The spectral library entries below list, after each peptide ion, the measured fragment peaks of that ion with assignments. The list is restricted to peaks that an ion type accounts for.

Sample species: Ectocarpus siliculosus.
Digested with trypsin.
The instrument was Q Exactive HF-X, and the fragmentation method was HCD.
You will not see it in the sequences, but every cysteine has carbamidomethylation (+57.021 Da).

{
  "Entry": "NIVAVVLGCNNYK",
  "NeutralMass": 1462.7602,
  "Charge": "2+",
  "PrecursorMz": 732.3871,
  "mz": [129.103, 130.087, 136.076, 147.113, 200.140, 228.135, 270.182, 310.177, 327.203, 398.241, 497.310, 538.265, 755.309, 868.401, 967.470, 1066.540, 1137.576],
  "rel": [67, 22, 80, 41, 100, 91, 13, 9, 52, 38, 20, 10, 53, 34, 31, 19, 23],
  "annotation": ["y1-H2O", "y1-NH3", "Imm-Y", "y1", "a2", "b2", "internal VAV", "y2", "b3", "b4", "b5", "y4", "y6", "y7", "y8", "y9", "y10"]
}
Probability: 99%

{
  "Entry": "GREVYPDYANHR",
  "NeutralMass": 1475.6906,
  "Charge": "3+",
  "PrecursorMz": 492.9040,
  "mz": [102.056, 110.072, 112.088, 136.076, 158.093, 175.120, 249.134, 312.179, 330.665, 343.170, 376.152, 409.195, 414.248, 426.219, 436.702, 442.238, 487.234, 497.257, 577.310, 605.303, 660.324, 775.348, 817.383, 872.398],
  "rel": [8, 25, 5, 100, 6, 45, 6, 8, 12, 10, 5, 5, 11, 27, 10, 42, 4, 36, 22, 55, 31, 25, 35, 19],
  "annotation": ["Imm-E", "Imm-H", "Imm-R-NH3", "Imm-Y", "y1-NH3", "y1", "y4++", "y2", "y5++", "b3", "internal YPD", "b7++", "a4", "y3", "y7++", "b4", "parent-NH3+++", "y4", "a5", "b5", "y5", "y6", "b7", "y7"]
}
Probability: 99%

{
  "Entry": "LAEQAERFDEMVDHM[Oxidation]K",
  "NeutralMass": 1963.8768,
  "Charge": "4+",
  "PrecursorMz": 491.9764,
  "mz": [147.113, 157.134, 185.129, 230.150, 294.148, 311.136, 323.155, 329.147, 352.162, 367.210, 388.674, 419.206, 431.208, 482.239, 546.234, 548.245, 581.302, 595.282, 645.298, 726.815, 730.332, 762.333, 776.344, 794.364, 817.354, 817.857, 826.365],
  "rel": [24, 100, 46, 9, 30, 11, 8, 11, 8, 24, 8, 11, 37, 24, 44, 15, 25, 12, 29, 12, 51, 43, 14, 31, 11, 23, 29],
  "annotation": ["y1", "a2", "b2", "y2-CH4SO", "y2", "internal AEQ-H2O", "y5++", "internal AEQ", "internal VDH", "y3-CH4SO", "y6++", "internal RFD", "y3", "y4-CH4SO", "y4", "internal ERFD", "y5-CH4SO", "b10++", "y5", "y11++", "y12-CH4SO++", "y12++", "y6", "y13-CH4SO++", "y13-H2O++", "y13-NH3++", "y13++"]
}
Probability: 99%

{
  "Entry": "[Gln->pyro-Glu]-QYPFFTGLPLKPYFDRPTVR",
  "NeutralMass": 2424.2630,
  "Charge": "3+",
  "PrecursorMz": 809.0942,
  "mz": [173.129, 175.119, 201.124, 211.145, 217.134, 245.128, 247.108, 249.123, 263.103, 314.698, 339.239, 358.214, 372.156, 392.198, 472.284, 491.228, 493.246, 519.223, 550.266, 575.805, 628.396, 638.299, 639.854, 666.293, 717.727, 718.066, 736.400, 744.921, 749.330, 767.335, 806.349, 829.974, 841.940, 880.498, 945.527, 954.030, 1027.569, 1132.588, 1133.577, 1150.593],
  "rel": [8, 21, 5, 6, 39, 31, 6, 6, 6, 7, 9, 7, 40, 7, 6, 16, 9, 19, 5, 9, 11, 6, 8, 6, 16, 23, 5, 100, 6, 9, 8, 69, 5, 82, 9, 46, 22, 7, 12, 6],
  "annotation": ["internal TV-CO", "y1", "internal TV", "internal LP", "internal PF-CO", "internal PF", "a2", "internal FT", "internal FD", "y5++", "internal PLK", "y3-NH3", "b3", "internal PFF", "y4", "a4", "internal PFFT", "b4", "internal PFFTG", "y9++", "y5", "a5", "y10++", "b5", "y18+++", "y18+++ iso1", "y12-NH3++", "y12++", "b6-H2O", "b6", "b7-H2O", "y14++", "b14++", "y15++", "y16-NH3++", "y16++", "y17++", "y9-H2O", "y9-NH3", "y9"]
}
Probability: 99%

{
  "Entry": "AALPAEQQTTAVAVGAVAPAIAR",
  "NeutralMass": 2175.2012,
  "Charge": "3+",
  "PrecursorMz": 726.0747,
  "mz": [175.120, 228.135, 240.135, 242.150, 256.166, 298.140, 299.172, 426.200, 510.302, 527.335, 553.294, 554.258, 598.369, 697.438, 768.476, 825.496, 910.450, 924.563, 995.610, 1011.504, 1064.535, 1065.509, 1082.546, 1181.606],
  "rel": [24, 15, 6, 5, 16, 4, 6, 5, 5, 49, 6, 5, 55, 42, 31, 100, 5, 21, 17, 6, 9, 6, 17, 6],
  "annotation": ["y1", "internal AVG", "internal APA", "internal AVA", "b3", "internal PAE", "internal AVGA", "internal PAEQ", "y5-NH3", "y5", "b6", "internal PAEQQ", "y6", "y7", "y8", "y9", "b9", "y10", "y11", "b10", "b11-H2O", "b11-NH3", "b11", "b12"]
}
Probability: 99%